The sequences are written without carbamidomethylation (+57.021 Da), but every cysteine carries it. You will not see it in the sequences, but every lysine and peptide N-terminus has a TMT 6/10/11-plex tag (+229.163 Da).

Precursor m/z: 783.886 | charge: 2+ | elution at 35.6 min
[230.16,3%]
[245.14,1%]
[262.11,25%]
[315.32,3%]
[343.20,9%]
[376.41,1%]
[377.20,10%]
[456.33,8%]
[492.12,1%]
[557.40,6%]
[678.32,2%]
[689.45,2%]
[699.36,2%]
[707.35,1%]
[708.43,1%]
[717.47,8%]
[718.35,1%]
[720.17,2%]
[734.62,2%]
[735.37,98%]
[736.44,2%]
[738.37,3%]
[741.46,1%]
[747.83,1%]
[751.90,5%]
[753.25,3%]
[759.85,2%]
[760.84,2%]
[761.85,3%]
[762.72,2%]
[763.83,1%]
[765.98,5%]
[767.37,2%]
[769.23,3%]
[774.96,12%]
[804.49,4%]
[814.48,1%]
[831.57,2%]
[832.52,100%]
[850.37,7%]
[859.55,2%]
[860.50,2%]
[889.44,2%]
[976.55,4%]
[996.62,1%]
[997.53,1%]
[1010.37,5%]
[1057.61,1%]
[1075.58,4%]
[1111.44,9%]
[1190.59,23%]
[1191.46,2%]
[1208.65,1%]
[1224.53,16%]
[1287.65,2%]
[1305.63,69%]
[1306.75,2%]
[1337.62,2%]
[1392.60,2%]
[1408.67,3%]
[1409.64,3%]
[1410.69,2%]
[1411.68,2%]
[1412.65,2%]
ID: ILTCN[+0.9840]GSVDDSR
How sure: 0.99
Mods: deamidation on N5 | Explained intensity: 85% | Protein: Muskelin (MKLN1, Q9UL63) | Location: 408-419 | Taxon: Homo sapiens | Precursor neutral mass: 1565.757 Da | Order not shown by the fragments: none
Explained peaks:
[230.16,3%] unknown
[245.14,1%] unknown
[262.11,25%] y2
[315.32,3%] a1
[343.20,9%] b1
[376.41,1%] unknown
[377.20,10%] y3
[456.33,8%] b2
[492.12,1%] unknown
[557.40,6%] b3
[678.32,2%] unknown
[689.45,2%] unknown
[699.36,2%] unknown
[707.35,1%] unknown
[708.43,1%] unknown
[717.47,8%] b4
[718.35,1%] unknown
[720.17,2%] unknown
[734.62,2%] unknown
[735.37,98%] y7
[736.44,2%] y7 isotope
[738.37,3%] unknown
[741.46,1%] unknown
[747.83,1%] unknown
[751.90,5%] unknown
[753.25,3%] unknown
[759.85,2%] unknown
[760.84,2%] unknown
[761.85,3%] unknown
[762.72,2%] unknown
[763.83,1%] unknown
[765.98,5%] unknown
[767.37,2%] unknown
[769.23,3%] unknown
[774.96,12%] precursor-H2O++
[804.49,4%] a5
[814.48,1%] b5-H2O
[831.57,2%] unknown
[832.52,100%] b5
[850.37,7%] y8
[859.55,2%] unknown
[860.50,2%] unknown
[889.44,2%] b6
[976.55,4%] b7
[996.62,1%] unknown
[997.53,1%] unknown
[1010.37,5%] y9
[1057.61,1%] b8-H2O
[1075.58,4%] b8
[1111.44,9%] y10
[1190.59,23%] b9
[1191.46,2%] b9 isotope
[1208.65,1%] unknown
[1224.53,16%] y11
[1287.65,2%] b10-H2O
[1305.63,69%] b10
[1306.75,2%] b10 isotope
[1337.62,2%] unknown
[1392.60,2%] b11
[1408.67,3%] unknown
[1409.64,3%] unknown
[1410.69,2%] unknown
[1411.68,2%] unknown
[1412.65,2%] unknown

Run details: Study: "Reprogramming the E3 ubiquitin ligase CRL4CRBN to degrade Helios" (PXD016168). Organism: Homo sapiens. The sample: run type: fraction series; strain: Jurkat; material: cells; health: T-cell acute lymphoblastic leukemia cell line; time: 4 hours; tmt channels: vehicle (DMSO) x3, ALV1 1 µM, ALV2 1 µM; fraction: 3. Digestion: trypsin. Fragment spectra were generated by CID and measured on Orbitrap Fusion Lumos. Expect fragment mass errors of up to 0.5 m/z.